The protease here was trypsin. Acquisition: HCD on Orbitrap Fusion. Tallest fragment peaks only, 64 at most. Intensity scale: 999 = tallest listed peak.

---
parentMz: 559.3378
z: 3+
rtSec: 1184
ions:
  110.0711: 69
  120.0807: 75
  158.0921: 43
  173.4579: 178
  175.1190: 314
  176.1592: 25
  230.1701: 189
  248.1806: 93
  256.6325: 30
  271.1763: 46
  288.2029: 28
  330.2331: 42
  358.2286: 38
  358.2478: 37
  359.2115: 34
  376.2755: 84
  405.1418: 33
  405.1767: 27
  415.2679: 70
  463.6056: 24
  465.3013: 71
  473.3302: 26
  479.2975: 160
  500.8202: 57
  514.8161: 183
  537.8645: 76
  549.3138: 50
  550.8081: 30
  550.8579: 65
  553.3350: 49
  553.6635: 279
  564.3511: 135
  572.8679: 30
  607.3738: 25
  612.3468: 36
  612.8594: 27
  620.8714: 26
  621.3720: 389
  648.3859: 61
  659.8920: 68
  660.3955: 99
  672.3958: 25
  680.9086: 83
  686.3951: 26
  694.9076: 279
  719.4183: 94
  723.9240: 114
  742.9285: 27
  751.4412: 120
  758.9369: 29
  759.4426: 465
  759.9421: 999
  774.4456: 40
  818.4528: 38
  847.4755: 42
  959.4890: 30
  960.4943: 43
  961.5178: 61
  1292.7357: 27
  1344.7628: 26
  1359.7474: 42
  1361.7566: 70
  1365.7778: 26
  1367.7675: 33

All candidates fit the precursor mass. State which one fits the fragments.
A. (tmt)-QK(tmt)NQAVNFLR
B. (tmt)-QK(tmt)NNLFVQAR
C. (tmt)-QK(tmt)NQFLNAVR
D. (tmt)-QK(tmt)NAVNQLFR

It's A: (tmt)-QK(tmt)NQAVNFLR.

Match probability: 99%
Fragment ions: [(621.3720, "b7^2"), (175.1190, "y1"), (553.6635, "precursor-17^3"), (694.9076, "b8^2"), (230.1701, "intact tag"), (514.8161, "b5^2"), (479.2975, "b4^2"), (564.3511, "b6^2"), (751.4412, "b9^2"), (660.3955, "y9^2 M+1"), (719.4183, "y6"), (120.0807, "Imm-F"), (415.2679, "b3^2"), (659.8920, "y9^2"), (648.3859, "y5"), (961.5178, "y8"), (549.3138, "y4"), (553.3350, "precursor-18^3"), (271.1763, "y2-17"), (158.0921, "y1-17"), (847.4755, "y7"), (330.2331, "a1"), (358.2286, "b1"), (358.2478, "b2^2"), (288.2029, "y2"), (742.9285, "b9-17^2"), (612.8594, "b7-17^2"), (686.3951, "b8-17^2")]